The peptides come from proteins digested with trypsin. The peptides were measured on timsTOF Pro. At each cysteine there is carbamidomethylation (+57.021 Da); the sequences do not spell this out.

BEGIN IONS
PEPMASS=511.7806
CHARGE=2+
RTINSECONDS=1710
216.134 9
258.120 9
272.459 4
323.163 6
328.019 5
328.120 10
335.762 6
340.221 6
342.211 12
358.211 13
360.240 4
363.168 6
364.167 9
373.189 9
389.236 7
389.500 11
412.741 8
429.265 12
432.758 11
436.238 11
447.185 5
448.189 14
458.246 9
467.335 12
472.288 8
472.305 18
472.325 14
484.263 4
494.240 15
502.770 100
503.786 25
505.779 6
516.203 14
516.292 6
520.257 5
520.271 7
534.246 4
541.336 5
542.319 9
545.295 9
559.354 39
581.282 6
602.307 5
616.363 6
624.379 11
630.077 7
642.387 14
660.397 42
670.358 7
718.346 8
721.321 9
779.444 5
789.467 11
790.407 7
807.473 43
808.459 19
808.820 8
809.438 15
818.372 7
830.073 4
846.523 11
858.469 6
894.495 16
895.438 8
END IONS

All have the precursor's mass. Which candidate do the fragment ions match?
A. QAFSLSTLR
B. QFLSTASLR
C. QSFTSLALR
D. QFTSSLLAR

Candidate C.

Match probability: 0.99
Peaks accounted for: 472.325 = y4; 559.354 = y5; 660.397 = y6; 807.473 = y7; 894.495 = y8; 363.168 = b3; 342.211 = y3-17; 541.336 = y5-18; 542.319 = y5-17; 642.387 = y6-18; 789.467 = y7-18; 447.185 = b4-17; 718.346 = b7-17; 502.770 = precursor-18^2